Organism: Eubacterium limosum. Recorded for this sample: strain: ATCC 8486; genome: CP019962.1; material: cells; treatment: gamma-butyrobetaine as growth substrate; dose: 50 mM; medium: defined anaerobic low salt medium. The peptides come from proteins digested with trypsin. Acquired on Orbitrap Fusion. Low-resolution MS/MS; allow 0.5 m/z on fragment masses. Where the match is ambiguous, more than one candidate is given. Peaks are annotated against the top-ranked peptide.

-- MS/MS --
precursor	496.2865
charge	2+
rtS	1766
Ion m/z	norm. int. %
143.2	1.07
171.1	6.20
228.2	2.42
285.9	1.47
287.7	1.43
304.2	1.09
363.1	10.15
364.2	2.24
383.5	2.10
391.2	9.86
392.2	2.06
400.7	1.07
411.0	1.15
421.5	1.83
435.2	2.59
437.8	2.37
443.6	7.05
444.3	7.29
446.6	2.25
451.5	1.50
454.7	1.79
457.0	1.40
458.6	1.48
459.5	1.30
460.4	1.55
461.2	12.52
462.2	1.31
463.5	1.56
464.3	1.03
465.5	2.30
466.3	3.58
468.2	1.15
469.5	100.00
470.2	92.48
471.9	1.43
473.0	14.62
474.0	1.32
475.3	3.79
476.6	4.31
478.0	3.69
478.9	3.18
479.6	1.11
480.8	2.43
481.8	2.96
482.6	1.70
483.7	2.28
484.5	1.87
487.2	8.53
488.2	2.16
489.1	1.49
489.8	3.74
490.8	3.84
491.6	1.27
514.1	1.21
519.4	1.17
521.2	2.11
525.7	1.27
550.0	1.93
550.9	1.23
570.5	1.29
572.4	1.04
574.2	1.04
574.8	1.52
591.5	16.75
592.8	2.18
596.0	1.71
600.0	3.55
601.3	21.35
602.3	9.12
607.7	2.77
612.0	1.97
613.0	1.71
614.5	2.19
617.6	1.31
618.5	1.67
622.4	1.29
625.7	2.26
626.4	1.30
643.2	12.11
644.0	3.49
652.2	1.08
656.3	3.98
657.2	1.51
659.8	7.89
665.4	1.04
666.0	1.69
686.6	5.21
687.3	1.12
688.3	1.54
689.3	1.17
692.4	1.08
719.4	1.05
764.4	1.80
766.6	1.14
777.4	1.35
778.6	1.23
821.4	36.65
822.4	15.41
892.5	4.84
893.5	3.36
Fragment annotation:
mz,ion
821.4,y7
892.5,y8 +A
171.1,b2 +VA
228.2,b3 +G
470.2,b5-H2O
363.1,a4
391.2,y3 or b4
601.3,y5 or b6
487.2,parent-H2O 2+
822.4,y7 13C
893.5,y8 13C
Potential peptides:
1. VAGYPIMLK (very strong, 99%)
Modifications: none | Elemental formula: C47H78N10O11S | Mass error: +1.2 ppm | Intensity explained: 38% | Bond coverage: 3 of 8 | Precursor neutral mass: 990.558 Da